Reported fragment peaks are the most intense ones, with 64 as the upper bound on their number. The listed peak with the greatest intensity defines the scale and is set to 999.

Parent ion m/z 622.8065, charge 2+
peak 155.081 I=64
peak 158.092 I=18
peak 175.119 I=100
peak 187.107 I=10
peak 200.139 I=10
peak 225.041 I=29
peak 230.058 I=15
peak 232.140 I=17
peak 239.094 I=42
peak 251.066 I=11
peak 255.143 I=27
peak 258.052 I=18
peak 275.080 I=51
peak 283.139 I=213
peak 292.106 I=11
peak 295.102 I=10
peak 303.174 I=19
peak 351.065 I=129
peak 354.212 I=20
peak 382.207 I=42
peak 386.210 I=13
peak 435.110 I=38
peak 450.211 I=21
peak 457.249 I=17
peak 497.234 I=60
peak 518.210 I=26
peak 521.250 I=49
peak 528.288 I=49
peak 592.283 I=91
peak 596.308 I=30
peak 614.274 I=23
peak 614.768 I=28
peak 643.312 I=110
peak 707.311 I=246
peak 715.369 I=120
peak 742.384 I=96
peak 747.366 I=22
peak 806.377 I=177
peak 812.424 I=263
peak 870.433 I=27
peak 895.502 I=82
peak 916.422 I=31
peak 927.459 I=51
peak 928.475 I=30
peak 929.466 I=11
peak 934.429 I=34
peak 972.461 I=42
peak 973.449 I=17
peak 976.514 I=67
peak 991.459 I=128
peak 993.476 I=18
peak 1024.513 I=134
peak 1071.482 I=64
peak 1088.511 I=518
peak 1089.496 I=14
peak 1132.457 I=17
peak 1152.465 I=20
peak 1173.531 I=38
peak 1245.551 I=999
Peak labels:
  175.119 y1+ +R
  232.140 y2+ +G
  303.174 y3+ +A
  450.211 y4+ +M(ox)
  521.250 y5+ +A
  592.283 y6+ +A
  707.311 y7+ +D
  806.377 y8+ +V
  934.429 y9+ +Q
  991.459 y10+ +G
  1088.511 y11+ +P
  158.092 y1-NH3+
  386.210 y4-CH4SO+
  457.249 y5-CH4SO+
  528.288 y6-CH4SO+
  643.312 y7-CH4SO+
  742.384 y8-CH4SO+
  916.422 y9-H2O+
  927.459 y10-CH4SO+
  973.449 y10-H2O+
  1024.513 y11-CH4SO+
  1071.482 y11-NH3+
  283.139 internal PGQ
  382.207 internal VPGQ
  497.234 internal PGQVD
Interpretation: GVPGQVDAAM(ox)AGR (confidence 99%)
PTMs: oxidation on M10
Chemical formula: C50H85N17O18S
Theoretical neutral mass: 1243.5979 Da
Mass error: +0.4 ppm
Share of listed intensity explained: 50%
Bonds covered: 11 of 12
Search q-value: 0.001
Species: Homo sapiens
Precursor neutral mass: 1243.598 Da
Residues whose order the peaks leave open: G1-V2

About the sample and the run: Sample from Homo sapiens. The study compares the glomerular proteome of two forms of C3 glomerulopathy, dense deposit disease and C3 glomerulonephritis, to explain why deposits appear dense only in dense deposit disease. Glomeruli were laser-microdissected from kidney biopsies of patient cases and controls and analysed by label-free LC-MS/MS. Recorded for this sample: material: laser-microdissected glomeruli (FFPE kidney biopsy); clinical group: dense deposit disease. Peptides were generated by digestion with trypsin.